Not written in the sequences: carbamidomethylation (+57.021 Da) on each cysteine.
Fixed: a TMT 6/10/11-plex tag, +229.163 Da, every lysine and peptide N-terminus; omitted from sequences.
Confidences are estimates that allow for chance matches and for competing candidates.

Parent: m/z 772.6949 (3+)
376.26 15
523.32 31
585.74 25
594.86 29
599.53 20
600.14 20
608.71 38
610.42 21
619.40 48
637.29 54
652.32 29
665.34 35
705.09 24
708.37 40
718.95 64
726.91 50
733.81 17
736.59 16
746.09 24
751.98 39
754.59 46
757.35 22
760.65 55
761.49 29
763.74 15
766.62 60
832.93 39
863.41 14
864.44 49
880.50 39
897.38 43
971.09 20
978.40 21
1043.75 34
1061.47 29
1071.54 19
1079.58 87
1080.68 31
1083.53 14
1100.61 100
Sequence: GSSNCEGGTHGYNNEFK (very high, 99%)
PTMs: only the fixed ones
Formula: C91[13C]8H148N26[15N]2O34S
Theoretical neutral mass: 2315.0643 Da
Mass error: -0.6 ppm
Cleavages seen: 10 of 16
From protein: Ectonucleotide pyrophosphatase/phosphodiesterase family member 3 (Enpp3, P97675)
Taxon: Rattus norvegicus
Matched peaks:
1100.61 → y7+
1079.58 → b9+
718.95 → b12++
766.62 → y4+
637.29 → b11++
726.91 → y11++
864.44 → b6+
619.40 → y8++
897.38 → b15++
880.50 → y5+
832.93 → b14++
608.71 → b10++
1043.75 → y6+
523.32 → y2+
1080.68 → b9+ isotope
652.32 → y3+
1061.47 → b9-H2O+
610.42 → y8-H2O++
978.40 → b8+
971.09 → b16++
376.26 → y1+
1083.53 → y7-NH3+

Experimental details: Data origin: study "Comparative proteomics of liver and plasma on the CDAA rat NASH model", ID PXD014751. The origin of the sample is Rattus norvegicus. Rats were fed a choline-deficient L-amino acid-defined (CDAA) diet with cholesterol to induce NASH or a choline-supplemented (CSAA) control diet, and liver and plasma were profiled by TMT proteomics at 12 weeks to find fibrosis-predictive plasma biomarkers. Healthy and diseased animals were distributed equally across TMT plexes, and the results were integrated with liver RNA-Seq and histology. Recorded for this sample: strain: Han Wistar (RjHan:WI); time: 12 weeks on diet; diet: CDAA and CSAA animals mixed in one TMT plex. The proteins had been digested by trypsin. The spectra come from Orbitrap Fusion Lumos, and fragmentation was by CID. Fragment tolerance: 0.5 m/z.